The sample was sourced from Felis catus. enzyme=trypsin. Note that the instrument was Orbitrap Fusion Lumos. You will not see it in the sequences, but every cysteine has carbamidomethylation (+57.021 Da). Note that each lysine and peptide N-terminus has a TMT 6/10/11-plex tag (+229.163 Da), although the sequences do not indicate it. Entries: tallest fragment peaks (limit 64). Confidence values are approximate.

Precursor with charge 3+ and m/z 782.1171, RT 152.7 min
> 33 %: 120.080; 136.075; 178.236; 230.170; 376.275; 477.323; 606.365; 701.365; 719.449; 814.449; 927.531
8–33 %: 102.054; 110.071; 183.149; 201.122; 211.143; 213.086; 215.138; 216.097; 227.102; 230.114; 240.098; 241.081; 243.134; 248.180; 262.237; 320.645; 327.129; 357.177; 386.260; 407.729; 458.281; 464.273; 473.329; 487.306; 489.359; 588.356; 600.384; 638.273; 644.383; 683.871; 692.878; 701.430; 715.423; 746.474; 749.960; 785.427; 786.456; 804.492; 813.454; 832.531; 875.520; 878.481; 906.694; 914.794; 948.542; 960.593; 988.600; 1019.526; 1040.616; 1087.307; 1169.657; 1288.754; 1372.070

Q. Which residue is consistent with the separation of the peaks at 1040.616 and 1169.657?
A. That is a gap of 129.041, so it matches glutamate (E) (residue mass 129.043).

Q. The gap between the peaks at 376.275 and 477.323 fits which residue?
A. Observed 101.048, residue mass 101.048, matched to threonine (T).

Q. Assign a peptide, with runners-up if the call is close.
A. EVENLILENTQLLETK
ID confidence: near certain, 99%

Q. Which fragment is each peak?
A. 102.054 is E immonium | 215.138 is internal LE-CO | 216.097 is internal NT | 230.114 is internal TQ | 230.170 is tag ion | 243.134 is internal LE | 357.177 is internal ENL | 376.275 is y1+ | 458.281 is b2+ | 477.323 is y2+ | 588.356 is y3-H2O+ | 606.365 is y3+ | 701.365 is b4+ | 719.449 is y4+ | 786.456 is a5+ | 814.449 is b5+ | 832.531 is y5+ | 927.531 is b6+ | 960.593 is y6+ | 1040.616 is b7+ | 1169.657 is b8+

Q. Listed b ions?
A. b2, b4, b5, b6, b7 and b8.